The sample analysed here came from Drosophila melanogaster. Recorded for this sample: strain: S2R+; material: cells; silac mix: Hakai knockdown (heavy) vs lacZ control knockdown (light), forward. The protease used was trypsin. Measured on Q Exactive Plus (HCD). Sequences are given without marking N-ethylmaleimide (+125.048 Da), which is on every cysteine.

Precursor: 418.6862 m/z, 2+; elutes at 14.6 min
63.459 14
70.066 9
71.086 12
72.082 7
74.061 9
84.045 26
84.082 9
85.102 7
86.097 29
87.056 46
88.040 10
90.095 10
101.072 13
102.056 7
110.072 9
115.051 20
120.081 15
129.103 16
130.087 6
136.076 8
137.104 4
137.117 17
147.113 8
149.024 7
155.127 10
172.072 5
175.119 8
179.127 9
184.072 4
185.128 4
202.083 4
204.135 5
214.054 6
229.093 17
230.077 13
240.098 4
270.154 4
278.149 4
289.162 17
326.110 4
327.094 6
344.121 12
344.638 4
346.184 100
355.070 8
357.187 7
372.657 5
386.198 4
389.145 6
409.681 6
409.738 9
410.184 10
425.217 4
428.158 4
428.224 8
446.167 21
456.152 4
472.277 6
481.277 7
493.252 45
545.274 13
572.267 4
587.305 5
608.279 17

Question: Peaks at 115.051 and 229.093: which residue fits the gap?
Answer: The observed gap, 114.042, agrees with the residue mass of asparagine (N), 114.043.

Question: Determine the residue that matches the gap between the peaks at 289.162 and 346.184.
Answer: The interval measures 57.022 and matches glycine (G), residue mass 57.021.

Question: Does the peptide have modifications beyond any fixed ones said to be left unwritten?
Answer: No, none to report.

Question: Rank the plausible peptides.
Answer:
1. GGNDFGGGR (confident, 99%)

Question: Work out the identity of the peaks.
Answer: a2 (87.056) | immonium D (88.040) | b2 (115.051) | immonium F (120.081) | int(GN) (172.072) | y1 (175.119) | int(ND-28) (202.083) | b3 (229.093) | int(ND) (230.077) | y3 (289.162) | b4-18 (326.110) | b4-17 (327.094) | b4 (344.121) | y4 (346.184) | parent-18(2+) (409.681) | y5 (493.252) | y6 (608.279)

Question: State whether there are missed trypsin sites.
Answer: None were missed.